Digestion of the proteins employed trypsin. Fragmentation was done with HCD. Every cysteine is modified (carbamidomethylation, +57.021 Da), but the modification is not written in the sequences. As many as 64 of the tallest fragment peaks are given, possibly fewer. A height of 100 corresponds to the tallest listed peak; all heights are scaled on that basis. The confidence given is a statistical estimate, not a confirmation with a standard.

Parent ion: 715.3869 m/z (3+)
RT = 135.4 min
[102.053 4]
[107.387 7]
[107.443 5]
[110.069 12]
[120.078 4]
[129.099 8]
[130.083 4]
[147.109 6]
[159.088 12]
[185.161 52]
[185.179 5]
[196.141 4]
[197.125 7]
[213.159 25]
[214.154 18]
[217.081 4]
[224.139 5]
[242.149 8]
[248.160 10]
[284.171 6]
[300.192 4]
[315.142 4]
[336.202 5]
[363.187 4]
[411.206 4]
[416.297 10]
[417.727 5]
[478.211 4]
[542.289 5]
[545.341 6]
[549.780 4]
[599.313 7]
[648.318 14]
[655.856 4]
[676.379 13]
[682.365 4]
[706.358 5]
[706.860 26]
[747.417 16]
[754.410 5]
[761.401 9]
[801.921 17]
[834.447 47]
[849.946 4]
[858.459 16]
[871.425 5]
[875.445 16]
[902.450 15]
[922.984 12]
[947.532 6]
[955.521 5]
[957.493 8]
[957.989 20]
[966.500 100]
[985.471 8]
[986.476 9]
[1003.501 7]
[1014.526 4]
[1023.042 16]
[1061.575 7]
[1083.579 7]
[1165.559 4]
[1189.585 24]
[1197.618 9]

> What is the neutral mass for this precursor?
That works out to 2143.139 Da: (m/z − 1.00728) × 3.

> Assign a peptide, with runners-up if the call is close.
VLSELGREAQNLSAMEIRK
How sure: firm

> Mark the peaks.
y17^2 = 966.500; y7 = 834.447; b2 = 213.159; y17-NH3^2 = 957.989; y14^2 = 801.921; y18^2 = 1023.042; y6 = 747.417; y15^2 = 858.459; y5 = 676.379; y16^2 = 922.984; y3 = 416.297; b11 = 1197.618; y17-H2O^2 = 957.493; b10 = 1083.579; y9 = 1061.575; b11^2 = 599.313; y8 = 947.532; y4 = 545.341; y7^2 = 417.727; b9 = 955.521; b10^2 = 542.289; b3 = 300.192; y18^3 = 682.365; internal SE = 217.081; y18-NH3^2 = 1014.526; y15-NH3^2 = 849.946; b12^2 = 655.856
Probable second peptide in the scan: QIWQNLGLDDTK (2+, m/z 715.87): b2 = 242.149; y2 = 248.160; y3 = 363.187; y4 = 478.211; y6 = 648.318; y7 = 761.401; y8 = 875.445; y9 = 1003.501; y10 = 1189.585